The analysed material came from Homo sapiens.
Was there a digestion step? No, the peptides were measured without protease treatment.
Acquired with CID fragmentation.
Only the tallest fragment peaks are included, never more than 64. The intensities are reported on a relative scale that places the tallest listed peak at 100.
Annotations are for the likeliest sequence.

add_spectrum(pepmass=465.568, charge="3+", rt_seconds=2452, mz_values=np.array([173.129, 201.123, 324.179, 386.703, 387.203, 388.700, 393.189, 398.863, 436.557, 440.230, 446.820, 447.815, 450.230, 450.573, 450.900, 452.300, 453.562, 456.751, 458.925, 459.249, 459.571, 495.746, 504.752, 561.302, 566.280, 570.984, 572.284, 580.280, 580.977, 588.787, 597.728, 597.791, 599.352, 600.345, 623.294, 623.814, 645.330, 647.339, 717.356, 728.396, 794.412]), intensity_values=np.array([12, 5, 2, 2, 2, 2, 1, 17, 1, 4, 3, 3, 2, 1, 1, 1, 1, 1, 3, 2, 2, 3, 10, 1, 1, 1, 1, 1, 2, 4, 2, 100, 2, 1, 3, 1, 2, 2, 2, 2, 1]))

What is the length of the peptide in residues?
13 residues in total.

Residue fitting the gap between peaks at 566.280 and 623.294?
The gap is 57.014, which matches glycine (G), residue mass 57.021.

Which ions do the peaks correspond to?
[(566.280, "y6"), (623.294, "y7"), (440.230, "y9++"), (504.752, "y10++"), (597.791, "y11++"), (398.863, "y11+++"), (436.557, "y12+++"), (201.123, "b2"), (387.203, "b3"), (386.703, "b6++"), (645.330, "b12++"), (495.746, "y10-H2O++"), (588.787, "y11-H2O++"), (173.129, "a2"), (572.284, "WEQK internal")]

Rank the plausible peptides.
SLWEQKGGSKTSS (0.99)